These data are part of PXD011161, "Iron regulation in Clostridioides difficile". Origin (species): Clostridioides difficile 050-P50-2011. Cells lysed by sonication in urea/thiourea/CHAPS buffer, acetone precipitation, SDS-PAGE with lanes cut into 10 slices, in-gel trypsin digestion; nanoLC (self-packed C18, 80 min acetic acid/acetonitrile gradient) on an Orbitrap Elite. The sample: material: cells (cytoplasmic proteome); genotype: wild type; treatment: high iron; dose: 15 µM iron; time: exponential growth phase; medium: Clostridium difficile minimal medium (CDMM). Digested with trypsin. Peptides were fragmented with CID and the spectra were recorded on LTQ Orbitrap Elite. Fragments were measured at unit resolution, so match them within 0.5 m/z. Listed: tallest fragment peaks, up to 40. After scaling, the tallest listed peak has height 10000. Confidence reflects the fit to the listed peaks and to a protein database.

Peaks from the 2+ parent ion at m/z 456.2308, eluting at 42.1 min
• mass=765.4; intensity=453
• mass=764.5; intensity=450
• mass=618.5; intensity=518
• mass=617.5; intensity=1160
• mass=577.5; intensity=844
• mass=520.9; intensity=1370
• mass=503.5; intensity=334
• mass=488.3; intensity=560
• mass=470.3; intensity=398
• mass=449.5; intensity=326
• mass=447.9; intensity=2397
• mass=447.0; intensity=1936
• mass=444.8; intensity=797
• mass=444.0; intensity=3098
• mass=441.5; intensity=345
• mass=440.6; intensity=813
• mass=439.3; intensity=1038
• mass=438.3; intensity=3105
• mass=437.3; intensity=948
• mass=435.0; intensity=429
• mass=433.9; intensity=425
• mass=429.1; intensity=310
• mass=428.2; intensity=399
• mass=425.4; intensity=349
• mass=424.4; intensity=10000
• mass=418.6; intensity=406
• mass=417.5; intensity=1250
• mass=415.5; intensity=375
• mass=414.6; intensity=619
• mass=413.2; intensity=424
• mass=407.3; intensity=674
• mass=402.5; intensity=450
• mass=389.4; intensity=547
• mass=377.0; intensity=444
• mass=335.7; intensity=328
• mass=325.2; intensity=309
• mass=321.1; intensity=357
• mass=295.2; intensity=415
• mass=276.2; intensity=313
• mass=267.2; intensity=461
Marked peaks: 267.2 a_2, 295.2 b_2, 389.4 y_3, 424.4 b_3, 425.4 b_3 isotope, 470.3 y_4-H2O, 617.5 y_5, 764.5 y_6, 765.4 b_6
ID: M[Oxidation]FEVLEK
How sure: very strong
Monoisotopic mass: 910.4470 Da; Precursor error: +0.0 ppm; Intensity explained: 35%; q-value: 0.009; Neutral mass: 910.447 Da